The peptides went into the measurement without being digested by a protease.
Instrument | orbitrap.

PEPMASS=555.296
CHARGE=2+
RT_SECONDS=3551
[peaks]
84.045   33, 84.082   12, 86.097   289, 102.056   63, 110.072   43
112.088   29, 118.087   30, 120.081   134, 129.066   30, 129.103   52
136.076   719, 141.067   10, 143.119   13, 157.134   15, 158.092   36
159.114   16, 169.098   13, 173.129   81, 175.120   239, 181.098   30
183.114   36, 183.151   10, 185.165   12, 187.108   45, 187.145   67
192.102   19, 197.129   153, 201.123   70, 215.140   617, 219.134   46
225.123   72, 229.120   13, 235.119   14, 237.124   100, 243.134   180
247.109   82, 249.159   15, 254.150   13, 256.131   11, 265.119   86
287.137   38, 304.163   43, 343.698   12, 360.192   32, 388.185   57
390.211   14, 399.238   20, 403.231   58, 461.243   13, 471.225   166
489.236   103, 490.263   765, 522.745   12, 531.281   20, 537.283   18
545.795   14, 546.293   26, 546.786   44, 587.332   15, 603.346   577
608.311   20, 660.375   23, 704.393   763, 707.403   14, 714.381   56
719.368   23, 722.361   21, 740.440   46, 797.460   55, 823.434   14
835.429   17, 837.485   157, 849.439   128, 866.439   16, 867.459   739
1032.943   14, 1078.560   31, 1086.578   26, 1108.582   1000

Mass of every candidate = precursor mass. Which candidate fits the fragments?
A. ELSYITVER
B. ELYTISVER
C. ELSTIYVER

B, that is, ELYTISVER. Per candidate, the matched b and y ions number 5 for A, 8 for B and 5 for C.

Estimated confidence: 99%
Fragment matches: y(1) at 175.12, y(2) at 304.16, y(3) at 403.23, y(4) at 490.26, y(5) at 603.35, y(6) at 704.39, y(7) at 867.46, b(2) at 243.13, y(1)-17 at 158.09, y(2)-17 at 287.14, y(4)-17^2 at 237.12, y(6)-18^2 at 343.70, b(2)-18 at 225.12, b(3)-18 at 388.19, b(4)-18 at 489.24, a(1) at 102.06, a(2) at 215.14, precursor-18^2 at 546.29, precursor-17^2 at 546.79, int(SV-28) at 159.11, int(SV-18) at 169.10, int(IS-28) at 173.13, int(IS-18) at 183.11, int(SV) at 187.11, int(IS) at 201.12, int(VE) at 229.12, int(YT-18) at 247.11, int(YT) at 265.12, immonium E-18 at 84.05, immonium L/I at 86.10, immonium R-17 at 112.09, immonium Y at 136.08